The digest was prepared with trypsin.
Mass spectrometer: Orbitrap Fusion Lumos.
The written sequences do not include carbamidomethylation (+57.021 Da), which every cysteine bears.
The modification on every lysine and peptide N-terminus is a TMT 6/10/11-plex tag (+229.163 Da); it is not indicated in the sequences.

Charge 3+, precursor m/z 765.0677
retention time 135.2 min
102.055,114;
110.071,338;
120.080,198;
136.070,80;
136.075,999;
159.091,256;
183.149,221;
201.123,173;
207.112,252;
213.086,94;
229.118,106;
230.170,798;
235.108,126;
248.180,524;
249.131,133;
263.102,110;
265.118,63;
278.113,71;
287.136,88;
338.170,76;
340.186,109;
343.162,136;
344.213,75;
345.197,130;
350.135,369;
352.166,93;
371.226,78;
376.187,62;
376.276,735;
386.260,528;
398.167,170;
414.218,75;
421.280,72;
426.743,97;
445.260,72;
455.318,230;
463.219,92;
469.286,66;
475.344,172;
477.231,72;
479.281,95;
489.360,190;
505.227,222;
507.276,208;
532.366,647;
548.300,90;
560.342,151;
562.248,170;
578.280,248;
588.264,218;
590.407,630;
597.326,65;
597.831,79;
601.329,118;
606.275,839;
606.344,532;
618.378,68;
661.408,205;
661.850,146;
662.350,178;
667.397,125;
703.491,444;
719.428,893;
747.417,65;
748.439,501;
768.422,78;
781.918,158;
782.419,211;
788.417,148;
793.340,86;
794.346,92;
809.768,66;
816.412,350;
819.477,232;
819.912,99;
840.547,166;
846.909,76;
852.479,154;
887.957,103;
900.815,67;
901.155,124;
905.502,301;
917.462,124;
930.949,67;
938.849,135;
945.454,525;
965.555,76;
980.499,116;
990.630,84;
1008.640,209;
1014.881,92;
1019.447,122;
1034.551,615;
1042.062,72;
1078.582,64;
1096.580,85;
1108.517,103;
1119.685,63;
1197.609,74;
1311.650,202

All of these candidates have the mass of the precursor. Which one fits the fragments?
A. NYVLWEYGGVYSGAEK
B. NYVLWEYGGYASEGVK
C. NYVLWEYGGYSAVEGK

Option: B; peptide: NYVLWEYGGYASEGVK.

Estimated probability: 99%
Peak identities:
immonium E: 102.055
immonium Y: 136.075
immonium W: 159.091
whole tag: 230.170
int(YGG): 278.113
b1: 344.213
int(EYG): 350.135
y1: 376.276
y2: 475.344
a2: 479.281
b2: 507.276
y3: 532.366
b3: 606.344
y4: 661.408
b4: 719.428
y5: 748.439
y6: 819.477
b5: 905.502
b6: 1034.551
y9-H2O: 1078.582
y9: 1096.580
b7: 1197.609
b9: 1311.650